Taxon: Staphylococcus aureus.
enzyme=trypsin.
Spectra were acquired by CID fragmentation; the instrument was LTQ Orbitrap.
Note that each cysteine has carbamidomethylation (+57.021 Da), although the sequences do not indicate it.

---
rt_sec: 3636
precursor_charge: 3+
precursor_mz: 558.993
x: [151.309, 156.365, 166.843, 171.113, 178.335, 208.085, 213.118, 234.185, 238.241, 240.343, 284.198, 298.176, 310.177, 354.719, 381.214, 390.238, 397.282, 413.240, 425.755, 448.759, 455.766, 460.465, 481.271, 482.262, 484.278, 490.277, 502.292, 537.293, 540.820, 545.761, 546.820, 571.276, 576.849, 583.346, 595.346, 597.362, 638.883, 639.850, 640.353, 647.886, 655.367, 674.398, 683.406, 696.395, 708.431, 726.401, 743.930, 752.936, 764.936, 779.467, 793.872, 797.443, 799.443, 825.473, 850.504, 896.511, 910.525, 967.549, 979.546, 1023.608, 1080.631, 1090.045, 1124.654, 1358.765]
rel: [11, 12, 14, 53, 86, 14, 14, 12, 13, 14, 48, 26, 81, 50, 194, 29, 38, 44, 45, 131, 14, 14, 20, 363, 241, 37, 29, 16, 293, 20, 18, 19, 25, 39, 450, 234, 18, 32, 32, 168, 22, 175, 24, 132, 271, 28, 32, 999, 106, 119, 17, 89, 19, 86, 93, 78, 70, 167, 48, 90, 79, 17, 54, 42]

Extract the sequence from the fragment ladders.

The neutral mass is 1673.957 Da for the 3+ precursor at m/z 558.993.

Reading the y ions from the C-terminus, with water plus a proton (19.018) as the start:
y2 310.177: +291.159 = a gap that may be K + Y (this step gives no order)
y3 381.214: +71.037 = A
y4 482.262: +101.048 = T
y5 595.346: +113.084 = L/I
y6 708.431: +113.085 = L/I
y7 779.467: +71.036 = A
y8 850.504: +71.037 = A
y9 979.546: +129.042 = E
Last y ion to whole peptide (MH+): 695.42 = residues left unassigned

The b ions, taken from the N-terminus, build up from a proton (1.007):
b2 171.113: +170.106 = a gap that may be A + V, or G + L/I (this step gives no order)
b3 284.198: +113.085 = L/I
b4 397.282: +113.084 = L/I
b(n) 583.346: +186.064 = a gap that may be W, or A + D, or E + G (this step gives no order)
b(n) 825.473: +242.127 = a gap that may be E + L/I, or K + N (this step gives no order)
b(n) 896.511: +71.038 = A
b(n) 967.549: +71.038 = A
b(n) 1080.631: +113.082 = L/I

Given the precursor mass, the b ion at 583.346 and the y ion at 979.546 break bonds that are 113.08 apart: L/I

Together the steps give <gap 170.106>LL<gap 186.064>LEAALLTA<gap 291.159>, with each open stretch written as its mass. Leu and Ile weigh the same, so both are written L.

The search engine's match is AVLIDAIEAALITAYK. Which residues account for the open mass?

AV weighs 170.106, for the gap of 170.106.
DA weighs 186.064, for the gap of 186.064.
YK weighs 291.158, for the gap of 291.159.
Peptide mass: 1673.960 Da (calculated).

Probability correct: 0.99
Ions assigned:
310.177 y2
381.214 y3
482.262 y4
595.346 y5
298.176 y5++
708.431 y6
354.719 y6++
779.467 y7
390.238 y7++
850.504 y8
425.755 y8++
979.546 y9
490.277 y9++
546.820 y10++
639.850 y12++
696.395 y13++
752.936 y14++
502.292 y14+++
171.113 b2
284.198 b3
397.282 b4
583.346 b6
825.473 b8
896.511 b9
967.549 b10
1080.631 b11
481.271 y9-H2O++
743.930 y14-H2O++
413.240 internal LIDA
640.353 y12++ iso1